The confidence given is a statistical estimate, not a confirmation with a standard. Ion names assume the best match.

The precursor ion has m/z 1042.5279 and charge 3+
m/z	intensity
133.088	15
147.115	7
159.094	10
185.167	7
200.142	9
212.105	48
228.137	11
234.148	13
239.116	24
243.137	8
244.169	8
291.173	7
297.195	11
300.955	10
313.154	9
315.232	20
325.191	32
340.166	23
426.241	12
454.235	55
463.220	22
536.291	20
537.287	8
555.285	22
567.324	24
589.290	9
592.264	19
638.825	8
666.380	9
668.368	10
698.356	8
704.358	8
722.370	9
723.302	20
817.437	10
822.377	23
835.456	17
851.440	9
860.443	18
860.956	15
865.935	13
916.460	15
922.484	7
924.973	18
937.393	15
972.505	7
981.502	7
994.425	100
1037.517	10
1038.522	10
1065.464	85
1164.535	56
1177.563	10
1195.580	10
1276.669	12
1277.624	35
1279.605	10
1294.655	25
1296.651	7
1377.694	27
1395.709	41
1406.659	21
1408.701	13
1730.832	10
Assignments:
147.12 y1
234.15 y2
463.22 y4
592.26 y5
723.30 y6
822.38 y7
937.39 y8
994.43 y9
1065.46 y10
1164.54 y11
1277.62 y12
1406.66 y13
1730.83 y16
865.94 y16++
239.12 b2
340.17 b3
536.29 b5
722.37 b6
835.46 b7
922.48 b8
1037.52 b9
1195.58 b11
1294.66 b12
1395.71 b13
698.36 b13++
860.44 b16++
924.97 b17++
981.50 b18++
704.36 b6-H2O
817.44 b7-H2O
1177.56 b11-H2O
589.29 b11-H2O++
638.83 b12-H2O++
1377.69 b13-H2O
851.44 b16-H2O++
916.46 b17-NH3++
972.51 b18-H2O++
200.14 int. NI-CO
212.11 int. PN
228.14 int. NI
243.14 int. IE
313.15 int. TPN
325.19 int. PNI
426.24 int. TPNI
454.24 int. PNIE
567.32 int. PNIEI
159.09 immonium W
1038.52 b9 iso1
Matches:
* THTPVWLSDGTVTPNIEIVAGDVMENDSK (prob. 90%)
Modifications: none | Formula: C135H213N35O48S | Calculated mass: 3124.5023 Da | Matched intensity: 85% | Observed mass: 3124.562 Da

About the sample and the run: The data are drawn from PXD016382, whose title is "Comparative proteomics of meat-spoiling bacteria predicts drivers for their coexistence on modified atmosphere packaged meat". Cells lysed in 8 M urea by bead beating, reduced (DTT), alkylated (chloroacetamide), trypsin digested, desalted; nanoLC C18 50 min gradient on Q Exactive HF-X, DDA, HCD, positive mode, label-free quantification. Experimental condition: material: bacterial cells; medium: meat simulation medium; time: exponential growth phase. Digest: trypsin. Which instrument and fragmentation? Q Exactive HF-X and HCD.